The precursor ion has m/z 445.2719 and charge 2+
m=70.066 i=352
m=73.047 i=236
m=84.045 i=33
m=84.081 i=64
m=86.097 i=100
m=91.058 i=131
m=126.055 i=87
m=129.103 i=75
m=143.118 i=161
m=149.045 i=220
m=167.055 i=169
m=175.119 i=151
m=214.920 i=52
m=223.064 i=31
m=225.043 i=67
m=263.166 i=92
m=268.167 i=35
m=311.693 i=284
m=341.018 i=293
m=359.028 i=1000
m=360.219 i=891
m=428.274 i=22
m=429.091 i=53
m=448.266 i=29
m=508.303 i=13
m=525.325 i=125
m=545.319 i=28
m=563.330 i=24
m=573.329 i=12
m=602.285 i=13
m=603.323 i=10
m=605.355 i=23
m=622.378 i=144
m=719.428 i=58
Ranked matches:
1. GLPPPPRR: 98%
Mods: none | Chemical formula: C40H68N14O9 | Mass error: -0.1 ppm | Intensity explained: 49% | Precursor neutral mass: 888.529 Da
Marked peaks: 70.066: imm(P), 86.097: imm(L/I), 143.118: a2, 175.119: y1, 263.166: y4^2, 268.167: b3, 311.693: y5^2, 360.219: y6^2, 428.274: y3, 448.266: internal PPPR, 508.303: y4-NH3, 525.325: y4, 545.319: internal PPPPR, 605.355: y5-NH3, 622.378: y5, 719.428: y6

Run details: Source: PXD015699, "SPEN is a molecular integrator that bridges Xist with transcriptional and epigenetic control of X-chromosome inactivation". The biological material was derived from Mus musculus. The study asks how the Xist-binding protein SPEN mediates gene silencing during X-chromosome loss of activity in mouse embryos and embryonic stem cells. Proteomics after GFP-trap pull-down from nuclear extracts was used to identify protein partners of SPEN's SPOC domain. Digested with trypsin. Instrument and fragmentation method: Q Exactive HF-X, HCD.